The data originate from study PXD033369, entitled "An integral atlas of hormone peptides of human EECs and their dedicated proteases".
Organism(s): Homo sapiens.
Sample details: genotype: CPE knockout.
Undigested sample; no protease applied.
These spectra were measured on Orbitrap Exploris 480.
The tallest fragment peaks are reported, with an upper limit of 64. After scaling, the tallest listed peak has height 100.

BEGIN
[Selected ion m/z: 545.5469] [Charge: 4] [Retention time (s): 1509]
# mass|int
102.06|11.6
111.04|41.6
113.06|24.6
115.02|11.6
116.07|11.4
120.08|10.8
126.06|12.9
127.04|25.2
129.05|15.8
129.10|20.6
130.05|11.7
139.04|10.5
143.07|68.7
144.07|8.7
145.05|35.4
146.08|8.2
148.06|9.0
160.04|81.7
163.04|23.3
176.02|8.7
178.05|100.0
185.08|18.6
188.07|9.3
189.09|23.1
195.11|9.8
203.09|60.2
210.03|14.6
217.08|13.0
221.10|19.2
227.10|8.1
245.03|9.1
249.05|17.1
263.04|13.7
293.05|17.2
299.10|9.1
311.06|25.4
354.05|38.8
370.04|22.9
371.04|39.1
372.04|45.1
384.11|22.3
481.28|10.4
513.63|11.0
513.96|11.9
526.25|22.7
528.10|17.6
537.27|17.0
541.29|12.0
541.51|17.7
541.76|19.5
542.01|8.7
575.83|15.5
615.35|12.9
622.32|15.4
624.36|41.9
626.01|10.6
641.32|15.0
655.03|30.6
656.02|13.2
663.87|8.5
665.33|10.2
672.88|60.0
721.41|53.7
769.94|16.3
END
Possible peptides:
* EEIATPPPPPPPKKETKPEP (0.90)
Chemical formula: C100H159N23O31 | Calculated monoisotopic mass: 2178.1572 Da | Precursor mass error: +0.6 ppm | Explained intensity: 22% | Bond coverage: 6 of 19 | Organism: Homo sapiens
What each peak is: {"y(12)++": 672.88, "y(13)++": 721.41, "y(11)++": 624.36, "b(5)-H2O": 526.25, "y(14)++": 769.94, "y(10)++": 575.83, "b(6)": 641.32, "y(11)-H2O++": 615.35, "prec-NH3++++": 541.29, "y(14)+++ M+1": 513.96, "a(1)": 102.06, "y(1)": 116.07, "y(14)+++": 513.63, "y(13)+++": 481.28, "y(12)-H2O++": 663.87, "y(2)-H2O": 227.10}